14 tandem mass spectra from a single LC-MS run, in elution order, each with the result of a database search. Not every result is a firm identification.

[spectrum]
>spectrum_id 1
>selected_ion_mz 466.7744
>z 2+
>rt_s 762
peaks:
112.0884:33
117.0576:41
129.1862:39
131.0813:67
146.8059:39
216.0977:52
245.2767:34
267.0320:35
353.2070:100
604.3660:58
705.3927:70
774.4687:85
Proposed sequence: SAGLTAVSVK 0.90
Explained intensity: 40%
Organism: Eubacterium maltosivorans
Residues whose order the peaks leave open: S1-A2, T5-K10
Assignments:
- a2, 131.08
- b3, 216.10
- y6, 604.37
- y8, 774.47

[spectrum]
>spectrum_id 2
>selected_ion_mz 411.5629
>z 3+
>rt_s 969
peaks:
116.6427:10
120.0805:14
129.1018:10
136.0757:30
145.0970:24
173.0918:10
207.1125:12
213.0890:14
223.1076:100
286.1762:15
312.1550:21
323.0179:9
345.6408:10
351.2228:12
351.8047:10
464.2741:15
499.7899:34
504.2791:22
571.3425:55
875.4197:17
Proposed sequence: AYAPEAVSLRR 0.90
Explained intensity: 23%
Organism: Eubacterium maltosivorans
Residues whose order the peaks leave open: A1-Y2, P4-E5, A6-R11
Assignments:
- imm Y, 136.08
- a2, 207.11
- y6 2+, 351.22
- y8 2+, 464.27
- y9 2+, 499.79

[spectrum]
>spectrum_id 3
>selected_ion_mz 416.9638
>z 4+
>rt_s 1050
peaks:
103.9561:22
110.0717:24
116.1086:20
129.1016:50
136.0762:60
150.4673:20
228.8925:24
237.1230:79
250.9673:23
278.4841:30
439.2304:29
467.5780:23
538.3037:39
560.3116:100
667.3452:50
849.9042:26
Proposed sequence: TYSGHPGGLKEVTYR 0.90
Explained intensity: 65%
Organism: Eubacterium maltosivorans
Residues whose order the peaks leave open: T1-Y2, S3-H5, P6-K10, T13-R15
Assignments:
- imm H, 110.07
- imm Y, 136.08
- a2, 237.12
- y3, 439.23
- y13 3+, 467.58
- y4, 538.30
- y10 2+, 560.31
- y5, 667.35

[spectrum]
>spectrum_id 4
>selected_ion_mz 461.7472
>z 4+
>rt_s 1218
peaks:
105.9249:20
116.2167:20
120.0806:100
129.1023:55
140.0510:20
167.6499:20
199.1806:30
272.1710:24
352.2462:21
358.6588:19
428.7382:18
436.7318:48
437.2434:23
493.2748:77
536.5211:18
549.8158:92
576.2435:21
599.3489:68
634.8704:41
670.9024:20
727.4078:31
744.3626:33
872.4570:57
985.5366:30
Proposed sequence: FDQNAAVLIKDDKNPR 0.99
Explained intensity: 69%
Organism: Eubacterium maltosivorans
Residues whose order the peaks leave open: F1-Q3, N4-A5, D11-N14, P15-R16
Assignments:
- imm F, 120.08
- y2, 272.17
- y7 2+, 436.73
- y8 2+, 493.27
- y9 2+, 549.82
- b5, 576.24
- y10 2+, 599.35
- y11 2+, 634.87
- y13 2+, 727.41
- y6, 744.36
- y7, 872.46
- y8, 985.54

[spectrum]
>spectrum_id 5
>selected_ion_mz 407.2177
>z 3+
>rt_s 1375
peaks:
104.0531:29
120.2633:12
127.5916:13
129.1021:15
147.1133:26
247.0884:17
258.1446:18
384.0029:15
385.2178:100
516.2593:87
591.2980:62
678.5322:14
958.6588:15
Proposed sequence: RIDMISDIEK 0.90
Explained intensity: 80%
Organism: Eubacterium maltosivorans
Residues whose order the peaks leave open: R1-D3, S6-E9
Assignments:
- imm M, 104.05
- y1-H2O, 129.10
- y1, 147.11
- y2-H2O, 258.14
- b3, 385.22
- b4, 516.26
- y5, 591.30

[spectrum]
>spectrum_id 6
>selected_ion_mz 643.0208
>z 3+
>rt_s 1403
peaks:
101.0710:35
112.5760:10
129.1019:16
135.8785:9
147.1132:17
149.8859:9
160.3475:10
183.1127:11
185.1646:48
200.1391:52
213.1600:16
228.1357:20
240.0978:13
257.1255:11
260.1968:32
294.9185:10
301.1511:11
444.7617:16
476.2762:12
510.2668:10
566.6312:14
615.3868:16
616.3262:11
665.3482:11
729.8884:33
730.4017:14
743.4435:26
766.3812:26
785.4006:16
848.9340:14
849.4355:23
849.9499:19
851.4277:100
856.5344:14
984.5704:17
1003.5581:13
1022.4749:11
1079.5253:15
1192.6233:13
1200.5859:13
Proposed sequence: LVQQGGIEVDGNKITDIK 0.90
Explained intensity: 43%
Organism: Eubacterium maltosivorans
Residues whose order the peaks leave open: L1-V2, G5-I7, E8-V9, G11-I14, T15-D16
Assignments:
- imm Q, 101.07
- y1-H2O, 129.10
- y1, 147.11
- a2, 185.16
- b2, 213.16
- int. GGI, 228.14
- y2, 260.20
- y8 2+, 444.76
- y4, 476.28
- y11 2+, 616.33
- y14 2+, 729.89
- y15-NH3 2+, 785.40
- y16-H2O 2+, 848.93
- y16-NH3 2+, 849.44
- y9, 1003.56
- b11-NH3, 1079.53

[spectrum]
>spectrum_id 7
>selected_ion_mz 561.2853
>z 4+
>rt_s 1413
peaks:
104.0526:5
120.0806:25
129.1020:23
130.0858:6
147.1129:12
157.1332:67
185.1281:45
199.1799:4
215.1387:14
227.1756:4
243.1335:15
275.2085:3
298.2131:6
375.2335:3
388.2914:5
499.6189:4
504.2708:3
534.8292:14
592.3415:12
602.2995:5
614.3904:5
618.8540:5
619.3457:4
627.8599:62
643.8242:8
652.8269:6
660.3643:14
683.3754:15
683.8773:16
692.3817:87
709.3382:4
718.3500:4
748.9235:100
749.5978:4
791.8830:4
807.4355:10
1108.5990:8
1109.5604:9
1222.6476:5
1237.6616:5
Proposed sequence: GVKKETYPANDTMFVGETVR 0.90
Explained intensity: 17%
Organism: Eubacterium maltosivorans
Residues whose order the peaks leave open: G1-D11, V15-G16, T18-R20
Assignments:
- imm M, 104.05
- imm F, 120.08
- a2, 129.10
- y3, 375.23
- y4, 504.27
- b11 2+, 602.30
- b12-H2O 2+, 643.82
- b12 2+, 652.83
- y6, 660.36
- b13-H2O 2+, 709.34
- b13 2+, 718.35
- b14 2+, 791.88
- y7, 807.44

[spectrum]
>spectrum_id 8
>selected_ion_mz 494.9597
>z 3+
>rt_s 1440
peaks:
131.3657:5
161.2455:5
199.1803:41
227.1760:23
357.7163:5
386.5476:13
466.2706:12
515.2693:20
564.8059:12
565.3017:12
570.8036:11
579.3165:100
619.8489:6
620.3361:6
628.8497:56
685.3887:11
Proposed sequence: LIVPELTEERRK 0.90
Explained intensity: 82%
Organism: Eubacterium maltosivorans
Residues whose order the peaks leave open: P4-E5, L6-K12
Assignments:
- a2, 199.18
- b2, 227.18
- y9 3+, 386.55
- y7 2+, 466.27
- y9-NH3 2+, 570.80
- y9 2+, 579.32
- y10-H2O 2+, 619.85
- y10-NH3 2+, 620.34
- y10 2+, 628.85
- y11 2+, 685.39

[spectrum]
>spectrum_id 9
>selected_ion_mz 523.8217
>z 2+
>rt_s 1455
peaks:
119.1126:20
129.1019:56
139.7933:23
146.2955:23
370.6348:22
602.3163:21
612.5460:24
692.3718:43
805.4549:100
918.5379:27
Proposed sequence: KIIGAEFIR 0.90
Explained intensity: 47%
Organism: Eubacterium maltosivorans
Residues whose order the peaks leave open: G4-R9
Assignments:
- y6, 692.37
- y7, 805.45
- y8, 918.54

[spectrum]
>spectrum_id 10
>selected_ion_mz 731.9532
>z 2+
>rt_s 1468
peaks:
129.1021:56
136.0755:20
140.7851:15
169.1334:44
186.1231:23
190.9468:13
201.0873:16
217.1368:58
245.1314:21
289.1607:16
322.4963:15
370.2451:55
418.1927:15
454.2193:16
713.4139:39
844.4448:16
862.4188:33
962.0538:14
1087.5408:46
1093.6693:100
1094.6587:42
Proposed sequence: IGKAPVAIPAGVEIK 0.60; else something unlisted 0.40
Assignments:
- y1-H2O, 129.10
- b4, 370.25
- y7, 713.41
- y11, 1093.67

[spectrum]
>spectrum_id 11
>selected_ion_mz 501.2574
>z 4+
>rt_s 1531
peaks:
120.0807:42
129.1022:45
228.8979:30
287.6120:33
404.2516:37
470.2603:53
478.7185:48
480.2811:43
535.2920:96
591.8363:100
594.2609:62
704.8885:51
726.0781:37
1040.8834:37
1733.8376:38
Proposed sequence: NNHIDPELFDKYKVNR 0.90
Explained intensity: 59%
Organism: Eubacterium maltosivorans
Residues whose order the peaks leave open: N1-D5, P6-E7, F9-D10, K11-R16
Assignments:
- imm F, 120.08
- y6 2+, 404.25
- y11 3+, 470.26
- y8 2+, 535.29
- y9 2+, 591.84
- b5, 594.26
- y11 2+, 704.89

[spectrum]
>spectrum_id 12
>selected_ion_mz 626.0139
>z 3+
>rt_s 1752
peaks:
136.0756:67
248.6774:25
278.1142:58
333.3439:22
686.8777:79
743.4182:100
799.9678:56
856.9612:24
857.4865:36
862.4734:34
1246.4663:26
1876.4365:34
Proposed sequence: YNILSTIKSEEPIGRR 0.60; else something unlisted 0.40
Assignments:
- imm Y, 136.08
- b2, 278.11
- y12 2+, 686.88
- y13 2+, 743.42
- y14 2+, 799.97

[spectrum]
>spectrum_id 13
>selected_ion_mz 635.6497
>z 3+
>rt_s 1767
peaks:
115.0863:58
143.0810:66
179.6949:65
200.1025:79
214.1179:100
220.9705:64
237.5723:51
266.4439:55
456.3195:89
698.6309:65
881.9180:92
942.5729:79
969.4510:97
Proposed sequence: AAGMLLEHIGYMDEARK 0.60; else something unlisted 0.40
Assignments:
- a2, 115.09
- b2, 143.08
- b3, 200.10
- y15 2+, 881.92
- y8, 969.45

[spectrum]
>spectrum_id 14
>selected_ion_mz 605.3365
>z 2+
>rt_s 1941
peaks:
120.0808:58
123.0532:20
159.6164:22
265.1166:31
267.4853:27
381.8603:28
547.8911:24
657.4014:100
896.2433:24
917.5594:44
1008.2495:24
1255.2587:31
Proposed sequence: EYFIGAQILR 0.60; else something unlisted 0.40
Assignments:
- imm F, 120.08
- a2, 265.12
- y6, 657.40
- y8, 917.56

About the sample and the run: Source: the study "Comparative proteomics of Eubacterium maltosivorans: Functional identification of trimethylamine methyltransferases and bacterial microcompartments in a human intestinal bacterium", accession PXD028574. Derived from Eubacterium maltosivorans. The sample: material: cells; medium: basal medium with 2.5 g/L peptone and 2.5 g/L yeast extract; time: late exponential phase. Digest: trypsin. Peptides were fragmented with HCD and the spectra were recorded on Orbitrap Exploris 480.